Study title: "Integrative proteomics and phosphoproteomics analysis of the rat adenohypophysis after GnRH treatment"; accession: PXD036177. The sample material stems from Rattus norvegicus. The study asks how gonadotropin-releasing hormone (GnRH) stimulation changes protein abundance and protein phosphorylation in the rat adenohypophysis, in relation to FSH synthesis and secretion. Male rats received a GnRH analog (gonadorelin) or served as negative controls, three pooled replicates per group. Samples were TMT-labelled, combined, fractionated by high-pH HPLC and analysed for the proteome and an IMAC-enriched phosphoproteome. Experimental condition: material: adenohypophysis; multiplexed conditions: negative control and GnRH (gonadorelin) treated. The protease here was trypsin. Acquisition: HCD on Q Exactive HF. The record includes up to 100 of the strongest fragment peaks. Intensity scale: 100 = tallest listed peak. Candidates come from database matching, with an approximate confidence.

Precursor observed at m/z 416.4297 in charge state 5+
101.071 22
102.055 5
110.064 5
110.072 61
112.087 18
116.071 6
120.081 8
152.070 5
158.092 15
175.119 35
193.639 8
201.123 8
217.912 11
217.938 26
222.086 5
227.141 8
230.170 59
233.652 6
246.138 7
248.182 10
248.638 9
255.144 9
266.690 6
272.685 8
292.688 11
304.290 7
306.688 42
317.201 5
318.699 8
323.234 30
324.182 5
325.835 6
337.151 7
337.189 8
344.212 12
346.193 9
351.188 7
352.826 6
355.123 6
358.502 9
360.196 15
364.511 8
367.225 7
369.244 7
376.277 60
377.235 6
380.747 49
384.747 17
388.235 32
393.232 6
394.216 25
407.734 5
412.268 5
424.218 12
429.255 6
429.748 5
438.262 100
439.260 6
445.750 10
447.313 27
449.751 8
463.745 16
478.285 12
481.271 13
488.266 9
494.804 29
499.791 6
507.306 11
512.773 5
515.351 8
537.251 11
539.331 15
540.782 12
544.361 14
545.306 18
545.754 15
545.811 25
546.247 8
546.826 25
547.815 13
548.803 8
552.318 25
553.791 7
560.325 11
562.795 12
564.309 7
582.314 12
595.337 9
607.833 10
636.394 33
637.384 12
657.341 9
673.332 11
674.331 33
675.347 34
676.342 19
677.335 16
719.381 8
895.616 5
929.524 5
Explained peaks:
175.119	y1+
266.690	y2++
323.234	y3++
380.747	y4++
438.262	y5++
494.804	y6++
552.318	y7++
344.212	b1+
481.271	b2+
582.314	b3+
719.381	b4+
360.196	b4++
424.218	b5++
325.835	b6+++
545.754	b7++
158.092	y1-NH3+
515.351	y2-NH3+
429.255	y5-H2O++
429.748	y5-NH3++
607.833	y8-NH3++
564.309	b3-H2O+
351.188	b4-H2O++
537.251	b7-NH3++
101.071	imm. Q
110.072	imm. H
112.087	imm. R-NH3
230.170	intact tag
Proposed peptide: [TMT6plex]-NHTHQQDIDDLK[TMT6plex]R
Confidence: 50%
Competing matches: [TMT6plex]-NHTHQQDLDDLK[TMT6plex]R (50%)
I/L variants: identical fragment masses.
Observed mass: 2077.112 Da